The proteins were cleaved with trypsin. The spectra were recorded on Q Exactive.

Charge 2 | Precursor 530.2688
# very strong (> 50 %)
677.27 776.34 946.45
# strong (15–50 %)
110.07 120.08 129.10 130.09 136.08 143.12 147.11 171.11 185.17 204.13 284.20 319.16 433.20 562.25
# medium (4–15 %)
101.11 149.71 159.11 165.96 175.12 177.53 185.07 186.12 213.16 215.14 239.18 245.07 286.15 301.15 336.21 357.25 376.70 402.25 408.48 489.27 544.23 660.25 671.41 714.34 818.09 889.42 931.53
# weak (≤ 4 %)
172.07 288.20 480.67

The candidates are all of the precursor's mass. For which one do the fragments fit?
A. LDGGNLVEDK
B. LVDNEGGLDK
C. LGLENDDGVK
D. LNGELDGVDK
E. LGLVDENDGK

The answer is E. Matched b and y ions: 2 for A, 4 for B, 6 for C, 2 for D and 11 for E.

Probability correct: 99%
Annotation:
imm. K: 101.11
y1-H2O: 129.10
y1-NH3: 130.09
a2: 143.12
y1: 147.11
b2: 171.11
int(LV-CO): 185.17
y2-H2O: 186.12
y2: 204.13
int(LV): 213.16
int(DE): 245.07
b3: 284.20
y3-H2O: 301.15
y3: 319.16
y4: 433.20
y5-H2O: 544.23
y5: 562.25
y6-NH3: 660.25
y6: 677.27
y7: 776.34
y8: 889.42
y9: 946.45